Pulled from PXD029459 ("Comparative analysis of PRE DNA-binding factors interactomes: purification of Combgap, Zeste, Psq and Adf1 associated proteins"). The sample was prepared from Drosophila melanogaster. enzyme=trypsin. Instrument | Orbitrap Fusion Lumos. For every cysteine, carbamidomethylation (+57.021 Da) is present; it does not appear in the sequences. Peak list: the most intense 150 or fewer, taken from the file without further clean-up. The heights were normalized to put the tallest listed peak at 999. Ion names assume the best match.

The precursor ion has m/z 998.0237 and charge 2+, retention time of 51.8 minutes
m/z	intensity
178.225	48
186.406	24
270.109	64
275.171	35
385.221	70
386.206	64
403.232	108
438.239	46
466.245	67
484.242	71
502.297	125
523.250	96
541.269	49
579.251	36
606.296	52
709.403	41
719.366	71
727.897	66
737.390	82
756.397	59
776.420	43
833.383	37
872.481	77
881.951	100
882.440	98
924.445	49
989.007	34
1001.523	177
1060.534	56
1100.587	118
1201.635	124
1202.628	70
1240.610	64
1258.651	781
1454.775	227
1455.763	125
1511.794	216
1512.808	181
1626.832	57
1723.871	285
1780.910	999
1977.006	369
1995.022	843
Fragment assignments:
  1780.91 y17
  1995.02 precursor
  1258.65 y11
  1723.87 y16
  1454.78 y13
  1511.79 y14
  1512.81 y14 iso1
  1001.52 y8
  502.30 y4
  1201.64 y10
  1100.59 y9
  403.23 y3
  881.95 y17-H2O++
  882.44 y17-NH3++
  523.25 b6-H2O
  737.39 b8
  872.48 y7
  484.24 b5
  719.37 b8-H2O
  1202.63 y10 iso1
  385.22 y3-H2O
  727.90 y13++
  270.11 internal GPD
  386.21 y3-NH3
  756.40 y14++
  1626.83 y15
  541.27 b6
  275.17 y2
  989.01 precursor-H2O++
Interpretation: LTGPDGPVGTVEEQIVQQK
Posterior probability: 99%
Modifications: none
Chemical formula: C86H143N23O31
Precursor mass error: +0.4 ppm
Share of listed intensity explained: 84%
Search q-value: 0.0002
Measured neutral mass: 1994.033 Da
Order not fixed by the main ion series: L1-T2, P7-V8, E13-I15, Q18-K19